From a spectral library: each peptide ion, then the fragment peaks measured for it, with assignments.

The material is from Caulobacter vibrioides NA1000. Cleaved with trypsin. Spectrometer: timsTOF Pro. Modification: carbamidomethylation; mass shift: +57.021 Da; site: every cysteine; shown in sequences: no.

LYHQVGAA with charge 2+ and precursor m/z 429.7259
202.07 110
210.09 85
239.11 136
248.11 138
249.10 312
250.13 180
256.17 89
257.10 103
266.12 99
273.13 129
280.60 146
296.13 103
301.13 176
304.57 153
307.17 120
311.13 66
313.68 150
318.16 85
318.18 101
328.17 194
335.67 160
343.63 119
350.09 75
350.12 155
356.20 98
357.14 70
360.19 96
370.22 136
371.23 101
373.68 103
381.21 113
386.21 65
386.22 119 a3
387.18 103
390.18 127
396.21 228 b3-H2O
397.20 98
401.17 92
403.23 75
414.21 999 b3
414.23 68
415.21 200
423.22 141
433.24 122
439.17 89
447.27 92
450.21 136
458.19 106
462.23 119
465.26 101
468.28 89
468.30 113
474.25 115
476.22 71
490.27 82
493.26 115
499.22 92
500.26 134
507.16 98
510.23 96
511.25 84
514.28 82 a4
522.20 94
524.16 75
525.25 89 b4-NH3
535.30 101
538.23 106
540.22 70
542.27 300 b4
542.29 70
555.27 106
564.30 188
571.25 101
582.30 106 y6
583.27 68
585.28 274
594.19 117
597.30 124
601.29 75
606.34 115
612.20 166
613.28 255
613.35 101 a5
616.29 98
624.31 71 b5-NH3
624.33 127
632.36 75
641.34 99 b5
641.62 68
643.33 103
648.31 110
670.33 127
671.36 112
681.34 71 b6-NH3
698.35 200 b6
710.24 98
725.38 89
728.39 124
746.37 66
769.41 279 b7
Assignment confidence: 98%

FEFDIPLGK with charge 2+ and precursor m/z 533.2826
212.09 23
231.12 22
235.11 17
249.12 26 a2
250.13 43
263.10 46
265.10 27
269.11 19
277.12 96 b2
277.13 26
286.17 17
315.20 14
319.19 21
323.18 17
324.23 16 int. IPL
326.16 53
326.17 35 int. DIP
328.20 14
329.15 20
345.18 25
358.20 22
371.24 16
374.13 10
376.18 16
390.21 40
392.14 21
392.15 20
395.23 31 y7++
396.26 56
414.25 10
414.27 999 y4
420.21 20
424.19 41 b3
434.25 17
439.25 13
444.17 17
444.25 21
445.24 10
459.21 12
460.21 21
460.23 12
466.72 19
468.22 15
473.24 52 int. FDIP
477.24 12
480.25 11
483.31 25
493.29 10
502.33 13
505.23 38
511.14 21
512.25 18
514.26 13
527.36 176 y5
529.36 22
539.22 125 b4
584.27 22
586.36 15
589.31 11
590.27 13
615.35 27
624.29 29
642.35 16
642.38 140 y6
645.28 14
652.36 34
715.35 14
785.38 16
789.45 386 y7
789.48 23
790.43 74
815.47 20
844.51 12
851.42 20
851.47 10
900.48 56 y8-H2O
918.47 29
918.50 205 y8
Assignment confidence: 99%

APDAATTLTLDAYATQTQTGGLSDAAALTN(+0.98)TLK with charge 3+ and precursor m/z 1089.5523
216.10 62 int. TGG
261.20 75
327.16 83 a4
331.16 112 int. TQT
342.17 74
344.15 62 int. QTGG
349.15 80
355.16 103 b4
358.17 108 int. QTQ
361.24 96 y3
361.25 83
383.11 72
398.21 161 a5
412.19 98
423.20 77
426.19 237 b5
435.22 76
438.21 63
440.24 86
456.19 64
476.27 406 y4
485.24 61
504.75 63
513.23 78
513.25 63
514.75 63
525.25 87
528.24 372
535.77 122
553.34 83
556.27 64
564.27 88
569.29 117
571.29 137
577.32 787 y5
610.28 227 b7-H2O
637.29 81
639.83 72
657.28 102
658.35 109 y14-NH3++
673.32 202
682.33 67
688.83 78
690.40 360 y6
705.36 89
709.36 99
723.37 126 b8-H2O
741.38 237 b8
742.34 115
761.44 791 y7
805.41 82
823.92 69
832.48 243 y8
835.35 64
842.42 190 b9
844.41 119
855.42 109
903.52 191 y9
950.97 67
955.52 225 b10
957.51 129
959.47 236
967.97 73
968.47 105
968.98 293
982.00 81 y20++
985.49 74
987.48 87
1004.52 81
1015.97 70
1018.54 198 y10
1060.49 86
1064.04 83
1070.53 348 b11
1078.21 68
1082.05 71
1091.54 113
1092.03 228
1105.58 370 y11
1111.57 86
1141.57 324 b12
1245.60 65
1277.64 110
1281.10 85
1289.13 62
1302.12 63
1303.64 267
1304.65 306 b13
1332.70 268 y14
1375.67 246 b14
1433.75 409 y15
1476.74 66 b15
1561.81 253 y16
1662.89 311 y17
1704.84 495
1873.99 400 y19-H2O
1891.95 230 y19
2145.04 122 b22-NH3
3203.61 185
3248.61 999
Assignment confidence: 98%